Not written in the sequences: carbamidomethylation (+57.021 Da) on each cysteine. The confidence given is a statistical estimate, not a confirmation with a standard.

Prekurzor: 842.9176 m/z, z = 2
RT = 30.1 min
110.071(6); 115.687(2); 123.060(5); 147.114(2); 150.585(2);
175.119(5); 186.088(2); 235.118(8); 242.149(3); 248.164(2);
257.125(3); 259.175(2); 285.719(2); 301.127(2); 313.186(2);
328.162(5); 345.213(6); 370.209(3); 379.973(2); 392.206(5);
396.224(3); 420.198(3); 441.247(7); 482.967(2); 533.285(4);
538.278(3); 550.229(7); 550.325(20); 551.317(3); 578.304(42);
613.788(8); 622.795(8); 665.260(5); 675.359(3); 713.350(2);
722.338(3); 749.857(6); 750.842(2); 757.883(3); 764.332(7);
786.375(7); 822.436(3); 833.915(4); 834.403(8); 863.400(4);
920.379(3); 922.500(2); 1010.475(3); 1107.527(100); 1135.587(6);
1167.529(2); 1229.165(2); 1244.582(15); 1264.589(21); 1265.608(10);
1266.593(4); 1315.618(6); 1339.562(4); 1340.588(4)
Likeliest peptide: LGAQAHPFVVDCSQR [99%]
Formula: C72H113N23O22S; Calculated mass: 1683.8151 Da; Mass error: +3.3 ppm; Bond coverage: 11 of 14; Observed mass: 1683.821 Da
Assigned peaks: 110.071 imm H | 175.119 y1 | 235.118 int HP | 242.149 b3 | 257.125 int GAQ | 328.162 int GAQA | 370.209 b4 | 441.247 b5 | 550.229 y4 | 578.304 b6 | 613.788 y10-H2O++ | 622.795 y10++ | 665.260 y5 | 675.359 b7 | 713.350 y12-H2O++ | 722.338 y12++ | 764.332 y6 | 786.375 y14++ | 822.436 b8 | 833.915 parent-H2O++ | 834.403 parent-NH3++ | 863.400 y7 | 1010.475 y8 | 1107.527 y9 | 1135.587 b11 | 1244.582 y10 | 1315.618 y11

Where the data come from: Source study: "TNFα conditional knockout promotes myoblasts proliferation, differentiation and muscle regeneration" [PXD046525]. The biological material was derived from Mus musculus. Conditions of this sample: material: primary myoblasts; genotype: floxed control (Tnf flox); time: 2 days differentiation; extract: cytoplasmic protein fraction. Protein digestion was performed with trypsin. Data were collected with HCD fragmentation on Orbitrap Exploris 480.